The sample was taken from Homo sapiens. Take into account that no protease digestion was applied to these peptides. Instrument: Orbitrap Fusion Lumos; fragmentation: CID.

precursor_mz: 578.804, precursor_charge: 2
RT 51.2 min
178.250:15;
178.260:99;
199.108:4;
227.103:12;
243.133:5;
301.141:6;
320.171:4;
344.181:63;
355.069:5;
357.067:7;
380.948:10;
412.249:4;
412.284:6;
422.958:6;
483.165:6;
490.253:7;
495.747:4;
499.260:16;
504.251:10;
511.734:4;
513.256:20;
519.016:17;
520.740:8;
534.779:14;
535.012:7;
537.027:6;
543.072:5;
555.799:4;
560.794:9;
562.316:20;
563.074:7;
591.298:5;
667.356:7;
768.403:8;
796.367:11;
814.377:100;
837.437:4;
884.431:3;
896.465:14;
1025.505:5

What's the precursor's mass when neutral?
Result 1155.593 Da; calc: (m/z − 1.00728) × 2.

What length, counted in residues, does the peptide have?
9 residues long.

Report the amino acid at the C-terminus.
Residue: leucine or isoleucine (L/I).

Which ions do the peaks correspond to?
490.253 = y4, 591.298 = y5 +T, 837.437 = y7 +VF, 320.171 = b2 +YR, 667.356 = b5 +VFT, 768.403 = b6 +T, 896.465 = b7 +Q, 1025.505 = b8 +E, 513.256 = b8++, 243.133 = y2-H2O, 504.251 = b8-H2O++

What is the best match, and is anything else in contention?
YRVFTTQEL
How sure: high, 99%

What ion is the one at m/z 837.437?
The annotation at m/z 837.437 is y7, which stands for the last 7 residues (VFTTQEL), charge 1+.

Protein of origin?
Activator of 90 kDa heat shock protein ATPase homolog 1 (AHSA1, O95433), residues 223 to 231.